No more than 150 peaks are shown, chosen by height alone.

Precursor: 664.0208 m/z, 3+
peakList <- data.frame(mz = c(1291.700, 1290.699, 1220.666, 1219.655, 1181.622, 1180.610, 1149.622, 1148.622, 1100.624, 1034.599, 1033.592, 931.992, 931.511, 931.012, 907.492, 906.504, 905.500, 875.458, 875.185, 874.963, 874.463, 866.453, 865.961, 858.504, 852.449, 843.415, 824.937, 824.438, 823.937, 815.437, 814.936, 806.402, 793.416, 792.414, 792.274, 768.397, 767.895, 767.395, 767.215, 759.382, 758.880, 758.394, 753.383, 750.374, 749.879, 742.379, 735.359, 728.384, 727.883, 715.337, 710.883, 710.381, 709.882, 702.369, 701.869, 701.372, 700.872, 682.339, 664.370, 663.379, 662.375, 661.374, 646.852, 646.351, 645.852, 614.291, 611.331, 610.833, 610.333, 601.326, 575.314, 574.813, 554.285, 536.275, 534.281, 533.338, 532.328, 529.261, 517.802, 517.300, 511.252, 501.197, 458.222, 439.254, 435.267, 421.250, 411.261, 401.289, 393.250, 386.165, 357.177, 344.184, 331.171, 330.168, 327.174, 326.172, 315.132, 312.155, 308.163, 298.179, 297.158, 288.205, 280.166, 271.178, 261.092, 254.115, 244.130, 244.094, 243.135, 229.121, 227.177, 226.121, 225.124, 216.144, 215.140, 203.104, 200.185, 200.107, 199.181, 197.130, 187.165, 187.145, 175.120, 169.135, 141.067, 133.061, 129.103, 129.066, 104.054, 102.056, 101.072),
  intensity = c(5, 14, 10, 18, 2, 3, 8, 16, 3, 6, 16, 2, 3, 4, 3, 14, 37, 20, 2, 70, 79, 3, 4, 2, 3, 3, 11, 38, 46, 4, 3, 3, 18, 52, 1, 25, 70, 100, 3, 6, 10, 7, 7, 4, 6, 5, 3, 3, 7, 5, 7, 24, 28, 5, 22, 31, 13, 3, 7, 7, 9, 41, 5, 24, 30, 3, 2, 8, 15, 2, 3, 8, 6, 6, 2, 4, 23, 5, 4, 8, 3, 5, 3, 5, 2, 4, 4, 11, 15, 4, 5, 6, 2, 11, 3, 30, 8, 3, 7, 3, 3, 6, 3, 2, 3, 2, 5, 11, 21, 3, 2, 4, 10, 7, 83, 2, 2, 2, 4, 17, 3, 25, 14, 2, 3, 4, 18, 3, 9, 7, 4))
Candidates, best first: unidentified

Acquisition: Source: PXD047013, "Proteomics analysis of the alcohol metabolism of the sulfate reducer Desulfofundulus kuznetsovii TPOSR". In terms of species, the sample is from Desulfofundulus sp. TPOSR. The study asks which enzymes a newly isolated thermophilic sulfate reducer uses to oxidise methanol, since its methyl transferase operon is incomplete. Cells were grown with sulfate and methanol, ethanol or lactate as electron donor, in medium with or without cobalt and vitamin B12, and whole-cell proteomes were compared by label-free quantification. The sample: strain: TPOSR (DSM 110707); genome: GCF_011393055.1; material: cells; treatment: lactate (20 mM) as electron donor; time: mid-exponential phase. The peptides result from digestion with trypsin. Setup: Orbitrap Exploris 480, HCD.